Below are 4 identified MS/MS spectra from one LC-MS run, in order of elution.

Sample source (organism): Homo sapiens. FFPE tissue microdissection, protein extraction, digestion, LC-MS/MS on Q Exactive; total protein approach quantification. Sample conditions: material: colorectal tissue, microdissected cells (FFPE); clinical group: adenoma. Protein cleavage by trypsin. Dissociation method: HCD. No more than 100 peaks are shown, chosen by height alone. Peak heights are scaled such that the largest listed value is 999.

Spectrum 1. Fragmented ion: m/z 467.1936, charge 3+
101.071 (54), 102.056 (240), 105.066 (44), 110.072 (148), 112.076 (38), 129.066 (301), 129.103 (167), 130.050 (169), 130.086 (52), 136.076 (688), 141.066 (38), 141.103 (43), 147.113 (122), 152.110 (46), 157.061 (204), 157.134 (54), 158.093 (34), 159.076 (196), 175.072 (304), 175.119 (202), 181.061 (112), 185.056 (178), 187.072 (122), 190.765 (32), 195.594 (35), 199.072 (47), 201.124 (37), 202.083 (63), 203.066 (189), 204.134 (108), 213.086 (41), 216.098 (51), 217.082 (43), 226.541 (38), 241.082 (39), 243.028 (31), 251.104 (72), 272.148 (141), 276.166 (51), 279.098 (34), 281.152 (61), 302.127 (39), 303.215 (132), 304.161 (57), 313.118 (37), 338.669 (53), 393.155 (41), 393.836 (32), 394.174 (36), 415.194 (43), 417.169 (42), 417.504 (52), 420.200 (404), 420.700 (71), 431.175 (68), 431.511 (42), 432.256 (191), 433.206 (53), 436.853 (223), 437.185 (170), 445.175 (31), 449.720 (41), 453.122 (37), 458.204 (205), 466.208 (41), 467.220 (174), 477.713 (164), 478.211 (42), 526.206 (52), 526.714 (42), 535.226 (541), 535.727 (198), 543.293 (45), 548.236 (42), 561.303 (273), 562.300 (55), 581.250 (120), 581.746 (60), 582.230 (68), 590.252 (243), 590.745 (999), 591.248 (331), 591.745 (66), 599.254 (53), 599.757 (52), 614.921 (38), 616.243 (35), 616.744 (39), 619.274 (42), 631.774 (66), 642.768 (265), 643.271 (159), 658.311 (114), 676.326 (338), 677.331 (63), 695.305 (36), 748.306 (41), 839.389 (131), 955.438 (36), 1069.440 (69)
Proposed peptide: N(+0.98)SQDDYDEERK 99%
Taxon: Homo sapiens; Order not fixed by the main ion series: none
Fragment annotation:
* 101.071 = Imm-Q
* 102.056 = Imm-E
* 129.103 = y1-18
* 130.086 = y1-17
* 136.076 = Imm-Y
* 147.113 = y1
* 152.110 = y2^2
* 175.072 = a2
* 185.056 = b2-18
* 203.066 = b2
* 216.098 = internal-SQ
* 251.104 = internal-DY-28
* 272.148 = y4-18^2
* 279.098 = internal-DY
* 281.152 = y4^2
* 303.215 = y2
* 313.118 = b3-18
* 338.669 = y5^2
* 415.194 = internal-EER
* 420.200 = y6^2
* 420.700 = y6^2 M+1
* 432.256 = y3
* 477.713 = y7^2
* 478.211 = y7^2 M+1
* 535.226 = y8^2
* 535.727 = y8^2 M+1
* 543.293 = y4-18
* 561.303 = y4
* 590.252 = y9-18^2
* 590.745 = y9-17^2
* 591.248 = y9-17^2 M+1
* 591.745 = y9-17^2 M+2
* 599.254 = y9^2
* 599.757 = y9^2 M+1
* 642.768 = y10^2
* 643.271 = y10^2 M+1
* 658.311 = y5-18
* 676.326 = y5
* 677.331 = y5 M+1
* 839.389 = y6
* 1069.440 = y8

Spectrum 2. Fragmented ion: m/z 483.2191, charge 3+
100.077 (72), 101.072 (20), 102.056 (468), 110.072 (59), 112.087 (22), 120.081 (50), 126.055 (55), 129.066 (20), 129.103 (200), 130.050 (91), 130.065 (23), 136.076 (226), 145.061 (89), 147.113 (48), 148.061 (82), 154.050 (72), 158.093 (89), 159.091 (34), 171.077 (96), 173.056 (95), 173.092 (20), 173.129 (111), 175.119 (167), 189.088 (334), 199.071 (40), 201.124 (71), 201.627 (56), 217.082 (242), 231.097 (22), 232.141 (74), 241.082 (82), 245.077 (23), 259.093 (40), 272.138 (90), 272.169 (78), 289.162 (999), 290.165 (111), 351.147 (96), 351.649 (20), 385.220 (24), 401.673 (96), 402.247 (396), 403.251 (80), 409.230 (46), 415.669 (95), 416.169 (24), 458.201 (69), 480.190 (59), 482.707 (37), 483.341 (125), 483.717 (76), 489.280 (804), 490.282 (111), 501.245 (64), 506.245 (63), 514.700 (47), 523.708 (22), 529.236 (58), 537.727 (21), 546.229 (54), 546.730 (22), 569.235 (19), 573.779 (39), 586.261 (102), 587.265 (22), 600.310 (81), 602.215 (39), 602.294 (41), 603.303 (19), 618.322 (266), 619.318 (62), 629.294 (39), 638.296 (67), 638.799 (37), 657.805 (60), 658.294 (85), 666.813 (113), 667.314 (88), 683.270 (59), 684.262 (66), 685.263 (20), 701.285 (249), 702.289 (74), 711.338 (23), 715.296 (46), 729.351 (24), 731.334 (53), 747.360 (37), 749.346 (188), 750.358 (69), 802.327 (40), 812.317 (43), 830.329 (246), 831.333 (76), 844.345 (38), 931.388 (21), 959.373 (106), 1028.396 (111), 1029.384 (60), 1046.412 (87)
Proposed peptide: N(+0.98)GERQDEESLGGR 99%
Taxon: Homo sapiens; Order not fixed by the main ion series: none
Fragment annotation:
* 101.072 = Imm-Q
* 102.056 = Imm-E
* 112.087 = Imm-R-17
* 145.061 = a2
* 158.093 = y1-17
* 173.056 = b2
* 173.129 = internal-SL-28
* 175.119 = y1
* 189.088 = internal-ES-28
* 199.071 = internal-ES-18
* 201.124 = internal-SL
* 217.082 = internal-ES
* 231.097 = internal-EE-28
* 232.141 = y2
* 241.082 = internal-EE-18
* 245.077 = internal-DE
* 259.093 = internal-EE
* 272.138 = y3-17
* 289.162 = y3
* 290.165 = y3 M+1
* 351.147 = b6^2
* 351.649 = b6^2 M+1
* 385.220 = y4-17
* 402.247 = y4
* 403.251 = y4 M+1
* 415.669 = b7^2
* 416.169 = b7^2 M+1
* 458.201 = b4
* 480.190 = b8^2
* 489.280 = y5
* 490.282 = y5 M+1
* 514.700 = b9-18^2
* 523.708 = b9^2
* 529.236 = internal-ERQD
* 569.235 = b5-17
* 573.779 = y10^2
* 586.261 = b5
* 587.265 = b5 M+1
* 600.310 = y6-18
* 618.322 = y6
* 629.294 = y11-18^2
* 638.296 = y11^2
* 638.799 = y11^2 M+1
* 657.805 = y12-18^2
* 658.294 = y12-17^2
* 666.813 = y12^2
* 667.314 = y12^2 M+1
* 683.270 = b6-18
* 684.262 = b6-17
* 685.263 = b6-17 M+1
* 701.285 = b6
* 702.289 = b6 M+1
* 729.351 = y7-18
* 747.360 = y7
* 812.317 = b7-18
* 830.329 = b7
* 831.333 = b7 M+1
* 959.373 = b8
* 1028.396 = b9-18
* 1029.384 = b9-17
* 1046.412 = b9

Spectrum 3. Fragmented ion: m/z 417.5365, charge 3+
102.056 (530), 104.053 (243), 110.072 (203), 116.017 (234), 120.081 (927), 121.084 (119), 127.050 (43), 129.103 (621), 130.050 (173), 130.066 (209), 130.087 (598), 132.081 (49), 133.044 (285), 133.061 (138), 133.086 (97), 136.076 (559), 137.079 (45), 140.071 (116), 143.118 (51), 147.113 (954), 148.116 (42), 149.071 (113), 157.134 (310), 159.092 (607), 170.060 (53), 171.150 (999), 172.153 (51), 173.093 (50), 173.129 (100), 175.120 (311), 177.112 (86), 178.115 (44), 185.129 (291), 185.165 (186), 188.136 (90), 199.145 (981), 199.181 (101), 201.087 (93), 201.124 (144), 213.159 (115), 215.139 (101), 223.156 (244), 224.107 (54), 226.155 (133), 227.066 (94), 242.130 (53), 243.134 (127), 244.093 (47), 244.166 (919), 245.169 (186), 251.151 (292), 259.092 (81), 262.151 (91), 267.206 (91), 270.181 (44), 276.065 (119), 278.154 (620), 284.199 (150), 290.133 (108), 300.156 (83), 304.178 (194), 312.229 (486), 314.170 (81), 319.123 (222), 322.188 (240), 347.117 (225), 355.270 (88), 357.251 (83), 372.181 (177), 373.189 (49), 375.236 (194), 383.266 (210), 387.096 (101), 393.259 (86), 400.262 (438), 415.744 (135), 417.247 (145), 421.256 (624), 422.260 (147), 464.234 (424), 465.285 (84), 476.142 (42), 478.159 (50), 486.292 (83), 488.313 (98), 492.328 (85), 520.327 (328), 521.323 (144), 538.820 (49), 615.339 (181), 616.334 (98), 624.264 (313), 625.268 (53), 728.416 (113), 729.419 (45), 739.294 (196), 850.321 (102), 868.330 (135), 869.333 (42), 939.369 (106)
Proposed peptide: VVLAEDC(+57.02)WMK 99%
Taxon: Homo sapiens; Order not fixed by the main ion series: none
Fragment annotation:
* 102.056 = Imm-E
* 104.053 = Imm-M
* 129.103 = y1-18
* 130.087 = y1-17
* 133.044 = Imm-C(cam)
* 147.113 = y1
* 148.116 = y1 M+1
* 159.092 = Imm-W
* 171.150 = a2
* 172.153 = a2 M+1
* 199.145 = b2
* 224.107 = y3-17^2
* 278.154 = y2
* 284.199 = internal-VLA
* 312.229 = b3
* 314.170 = internal-LAE
* 355.270 = a4
* 383.266 = b4
* 464.234 = y3
* 476.142 = internal-AEDC(+57.02)
* 478.159 = internal-C(+57.02)WM
* 624.264 = y4
* 625.268 = y4 M+1
* 739.294 = y5
* 850.321 = y6-18
* 868.330 = y6
* 869.333 = y6 M+1
* 939.369 = y7

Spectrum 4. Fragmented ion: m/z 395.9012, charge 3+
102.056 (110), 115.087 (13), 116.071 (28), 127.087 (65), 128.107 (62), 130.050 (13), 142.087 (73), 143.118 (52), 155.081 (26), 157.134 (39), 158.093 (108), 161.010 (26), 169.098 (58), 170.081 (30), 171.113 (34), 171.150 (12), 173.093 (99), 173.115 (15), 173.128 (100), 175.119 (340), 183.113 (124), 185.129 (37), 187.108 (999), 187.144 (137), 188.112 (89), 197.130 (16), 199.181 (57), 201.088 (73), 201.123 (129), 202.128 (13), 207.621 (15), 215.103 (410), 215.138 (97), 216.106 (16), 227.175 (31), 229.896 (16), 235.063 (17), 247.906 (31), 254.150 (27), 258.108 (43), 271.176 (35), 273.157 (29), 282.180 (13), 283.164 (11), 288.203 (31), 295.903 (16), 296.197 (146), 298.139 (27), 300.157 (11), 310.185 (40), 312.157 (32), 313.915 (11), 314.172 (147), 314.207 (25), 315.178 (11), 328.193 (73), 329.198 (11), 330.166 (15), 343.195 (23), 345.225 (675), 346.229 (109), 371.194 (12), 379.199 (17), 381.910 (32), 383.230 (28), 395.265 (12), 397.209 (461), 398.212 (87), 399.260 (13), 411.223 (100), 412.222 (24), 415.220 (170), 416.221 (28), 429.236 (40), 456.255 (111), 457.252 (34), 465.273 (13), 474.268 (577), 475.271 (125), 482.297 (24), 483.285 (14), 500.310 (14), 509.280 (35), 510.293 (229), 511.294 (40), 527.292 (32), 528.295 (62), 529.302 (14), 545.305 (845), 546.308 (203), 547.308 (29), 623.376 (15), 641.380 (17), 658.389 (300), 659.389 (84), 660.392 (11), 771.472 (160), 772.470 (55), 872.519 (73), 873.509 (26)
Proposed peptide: DVVTLLAEGLR 99%
Taxon: Homo sapiens; Order not fixed by the main ion series: D1-V2
Fragment annotation:
* 102.056 = Imm-E
* 143.118 = internal-GL-28
* 157.134 = internal-LA-28
* 158.093 = y1-17
* 171.113 = internal-GL
* 173.093 = internal-AE-28
* 173.115 = y3^2
* 173.128 = internal-VT-28
* 175.119 = y1
* 183.113 = internal-VT-18
* 185.129 = internal-LA
* 187.108 = a2
* 187.144 = internal-TL-28
* 188.112 = a2 M+1
* 197.130 = internal-TL-18
* 199.181 = internal-LL-28
* 201.088 = internal-AE
* 201.123 = internal-VT
* 202.128 = internal-VT M+1
* 215.103 = b2
* 215.138 = internal-TL
* 216.106 = b2 M+1
* 227.175 = internal-LL
* 258.108 = internal-AEG
* 271.176 = y2-17
* 273.157 = y5^2
* 288.203 = y2
* 296.197 = internal-VTL-18
* 300.157 = internal-EGL
* 314.172 = b3
* 314.207 = internal-VTL
* 315.178 = b3 M+1
* 345.225 = y3
* 346.229 = y3 M+1
* 371.194 = internal-LAEG
* 399.260 = internal-TLLA
* 415.220 = b4
* 416.221 = b4 M+1
* 456.255 = y4-18
* 474.268 = y4
* 475.271 = y4 M+1
* 510.293 = b5-18
* 511.294 = b5-18 M+1
* 527.292 = y5-18
* 545.305 = y5
* 546.308 = y5 M+1
* 547.308 = y5 M+2
* 623.376 = b6-18
* 658.389 = y6
* 659.389 = y6 M+1
* 660.392 = y6 M+2
* 771.472 = y7
* 772.470 = y7 M+1
* 872.519 = y8